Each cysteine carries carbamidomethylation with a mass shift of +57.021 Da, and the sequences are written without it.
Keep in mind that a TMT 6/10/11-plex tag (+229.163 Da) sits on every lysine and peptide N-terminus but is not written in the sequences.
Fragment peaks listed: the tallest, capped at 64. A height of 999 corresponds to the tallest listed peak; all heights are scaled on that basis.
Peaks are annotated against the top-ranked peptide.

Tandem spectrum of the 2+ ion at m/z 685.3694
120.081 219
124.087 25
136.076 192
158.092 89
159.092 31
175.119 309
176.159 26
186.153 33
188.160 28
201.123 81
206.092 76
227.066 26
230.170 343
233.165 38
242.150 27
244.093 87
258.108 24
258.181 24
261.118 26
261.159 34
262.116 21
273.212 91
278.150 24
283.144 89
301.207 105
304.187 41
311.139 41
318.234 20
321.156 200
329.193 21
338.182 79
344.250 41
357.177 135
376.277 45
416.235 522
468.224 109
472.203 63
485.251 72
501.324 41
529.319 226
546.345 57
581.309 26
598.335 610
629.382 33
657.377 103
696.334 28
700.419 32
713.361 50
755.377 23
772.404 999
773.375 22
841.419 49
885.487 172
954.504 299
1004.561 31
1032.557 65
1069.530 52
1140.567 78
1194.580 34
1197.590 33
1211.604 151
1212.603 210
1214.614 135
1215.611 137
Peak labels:
  175.12 y1
  338.18 y2
  485.25 y3
  598.34 y4
  713.36 y5
  841.42 y6
  954.50 y7
  1069.53 y8
  301.21 b1
  416.24 b2
  529.32 b3
  657.38 b4
  772.40 b5
  885.49 b6
  1032.56 b7
  158.09 y1-NH3
  321.16 y2-NH3
  468.22 y3-NH3
  581.31 y4-NH3
  696.33 y5-NH3
  755.38 b5-NH3
  273.21 a1
  501.32 a3
  629.38 a4
  1004.56 a7
  233.17 IF-CO internal
  242.15 IQ internal
  244.09 QD internal
  261.16 IF internal
  283.14 FY-CO internal
  311.14 FY internal
  357.18 DIQ internal
  472.20 DIQD internal
  120.08 imm(F)
  136.08 imm(Y)
  230.17 intact tag
Peptide matches:
* ADIQDIFYR, high
Precursor error: +0.1 ppm
Matched intensity: 79%
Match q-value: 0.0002
Protein match: Small ribosomal subunit protein mS23 (Mrps23, D3ZIN7)
Organism: Rattus norvegicus
Order not fixed by the main ion series: none

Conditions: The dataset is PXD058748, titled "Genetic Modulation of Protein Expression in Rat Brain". Species: Rattus norvegicus. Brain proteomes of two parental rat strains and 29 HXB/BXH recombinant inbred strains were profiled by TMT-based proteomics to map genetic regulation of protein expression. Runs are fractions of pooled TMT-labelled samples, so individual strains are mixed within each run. Whole brain lysed in urea, Lys-C and trypsin digestion, 11-plex or 16-plex TMT labelling, offline basic reversed-phase fractionation, acidic LC-MS/MS on Orbitrap Fusion. Recorded for this sample: material: whole brain. Cleaved with trypsin. MS instrument: Orbitrap Fusion | fragmentation: HCD.